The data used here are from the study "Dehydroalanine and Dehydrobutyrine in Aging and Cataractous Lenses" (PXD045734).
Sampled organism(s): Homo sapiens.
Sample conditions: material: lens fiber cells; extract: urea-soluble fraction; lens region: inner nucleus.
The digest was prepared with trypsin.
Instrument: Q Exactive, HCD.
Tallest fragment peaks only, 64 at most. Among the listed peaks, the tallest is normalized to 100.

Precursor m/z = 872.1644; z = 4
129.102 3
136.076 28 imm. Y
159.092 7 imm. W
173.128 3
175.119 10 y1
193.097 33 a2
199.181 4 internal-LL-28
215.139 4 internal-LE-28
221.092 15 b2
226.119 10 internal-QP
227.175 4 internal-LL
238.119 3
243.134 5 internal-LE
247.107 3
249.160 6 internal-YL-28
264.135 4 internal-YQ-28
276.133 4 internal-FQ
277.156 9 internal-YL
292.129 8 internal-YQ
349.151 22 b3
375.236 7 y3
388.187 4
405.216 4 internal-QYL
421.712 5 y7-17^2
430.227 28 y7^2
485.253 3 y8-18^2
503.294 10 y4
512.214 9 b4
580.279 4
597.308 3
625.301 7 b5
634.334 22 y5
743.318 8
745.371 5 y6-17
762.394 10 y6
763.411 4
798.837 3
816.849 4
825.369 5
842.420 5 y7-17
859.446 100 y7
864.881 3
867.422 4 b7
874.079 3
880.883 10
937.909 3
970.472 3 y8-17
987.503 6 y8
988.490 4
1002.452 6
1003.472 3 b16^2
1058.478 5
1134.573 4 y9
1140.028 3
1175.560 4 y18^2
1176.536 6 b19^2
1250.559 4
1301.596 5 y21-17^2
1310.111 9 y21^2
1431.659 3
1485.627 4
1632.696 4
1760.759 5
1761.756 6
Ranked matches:
- GYQYLLEPGDFRHWNEW(diox)GAFQPQMQSLR, 70%
- GYQYLLEPGDFRHW(diox)NEWGAFQPQMQSLR, 15%
- something unlisted, 15%
Source protein: Beta-crystallin B1 (CRYBB1, P53674)